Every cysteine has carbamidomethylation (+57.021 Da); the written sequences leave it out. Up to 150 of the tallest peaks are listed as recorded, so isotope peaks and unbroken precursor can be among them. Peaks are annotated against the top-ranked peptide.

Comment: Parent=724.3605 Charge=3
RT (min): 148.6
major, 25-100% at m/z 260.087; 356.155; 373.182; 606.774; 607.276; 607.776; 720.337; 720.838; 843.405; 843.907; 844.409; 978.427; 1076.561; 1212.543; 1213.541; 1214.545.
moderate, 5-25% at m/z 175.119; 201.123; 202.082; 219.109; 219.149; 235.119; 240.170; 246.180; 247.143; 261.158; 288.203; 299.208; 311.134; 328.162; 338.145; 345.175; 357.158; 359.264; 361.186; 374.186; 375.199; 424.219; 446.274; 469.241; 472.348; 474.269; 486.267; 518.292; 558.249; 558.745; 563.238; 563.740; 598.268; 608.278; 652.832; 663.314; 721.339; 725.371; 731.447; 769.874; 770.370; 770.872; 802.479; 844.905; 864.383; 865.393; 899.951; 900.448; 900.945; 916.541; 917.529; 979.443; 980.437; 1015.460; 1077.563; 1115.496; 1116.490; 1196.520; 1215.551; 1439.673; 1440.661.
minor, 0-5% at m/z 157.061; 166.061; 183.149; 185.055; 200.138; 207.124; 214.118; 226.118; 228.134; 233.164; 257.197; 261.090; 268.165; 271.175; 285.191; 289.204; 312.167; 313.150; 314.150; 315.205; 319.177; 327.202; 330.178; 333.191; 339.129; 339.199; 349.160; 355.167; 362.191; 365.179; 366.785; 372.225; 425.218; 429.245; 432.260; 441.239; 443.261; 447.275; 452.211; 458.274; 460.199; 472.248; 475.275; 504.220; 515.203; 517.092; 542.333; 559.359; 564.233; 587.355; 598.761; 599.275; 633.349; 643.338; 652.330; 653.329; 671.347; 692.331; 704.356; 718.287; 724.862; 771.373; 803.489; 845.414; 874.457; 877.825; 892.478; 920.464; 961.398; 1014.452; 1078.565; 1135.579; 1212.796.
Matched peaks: 175.119 -> y(1) +R, 288.203 -> y(2) +L, 518.292 -> y(4) +TE, 704.356 -> y(6) +GE, 864.383 -> y(7) +C, 978.427 -> y(8) +N, 1115.496 -> y(9) +H, 558.249 -> y(9)^2, 1212.543 -> y(10) +P, 606.774 -> y(10)^2, 663.314 -> y(11)^2 +I, 1439.673 -> y(13) +GG, 720.337 -> y(13)^2, 769.874 -> y(14)^2 +V, 843.405 -> y(15)^2 +F, 899.951 -> y(16)^2 +I, 373.182 -> b(3) +[+43.0058]-SNK, 486.267 -> b(4) +I, 271.175 -> y(2)-NH3, 961.398 -> y(8)-NH3, 598.268 -> y(10)-NH3^2, 356.155 -> b(3)-NH3, 469.241 -> b(4)-NH3, 458.274 -> a(4), 207.124 -> int. PH-CO, 214.118 -> int. VGG, 219.149 -> int. FV-CO, 228.134 -> int. GGI, 233.164 -> int. IF-CO, 235.119 -> int. PH, 247.143 -> int. FV, 261.158 -> int. IF, 268.165 -> int. GIP, 327.202 -> int. VGGI, 349.160 -> int. PHN, 361.186 -> int. FVGG, 289.204 -> y(2) M+1, 357.158 -> b(3)-NH3 M+1, 362.191 -> int. FVGG M+1, 374.186 -> b(3) M+1, 607.276 -> y(10)^2 M+1, 607.776 -> y(10)^2 M+2, 608.278 -> y(10)^2 M+3, 720.838 -> y(13)^2 M+1, 721.339 -> y(13)^2 M+2, 770.370 -> y(14)^2 M+1, 770.872 -> y(14)^2 M+2, 771.373 -> y(14)^2 M+3, 843.907 -> y(15)^2 M+1, 844.409 -> y(15)^2 M+2, 844.905 -> y(15)^2 M+3, 865.393 -> y(7) M+1, 900.448 -> y(16)^2 M+1, 900.945 -> y(16)^2 M+2, 1116.490 -> y(9) M+1, 1213.541 -> y(10) M+1, 1214.545 -> y(10) M+2, 1215.551 -> y(10) M+3
Shortlist: {"[+43.0058]-SNKIFVGGIPHNCGETELR": "highly likely, 85%", "SNK[+43.0058]IFVGGIPHNCGETELR": "less likely, 10%"}
Too few site-determining ions to place the modification firmly.
PTMs: carbamylation on the N-terminus
Monoisotopic mass: 2170.0589 Da
Precursor error: +0.3 ppm
Matched intensity: 69%
Protein: DAZ-associated protein 1 (DAZAP1, Q96EP5)
Protein positions: 112-130
Species: Homo sapiens
Precursor neutral mass: 2170.060 Da
Residues the ladder does not order: S1-K3, G14-E15, T16-E17

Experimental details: The sample was obtained from Homo sapiens. Recorded for this sample: strain: LoVo. The proteins had been digested by trypsin. Spectra were acquired by HCD fragmentation.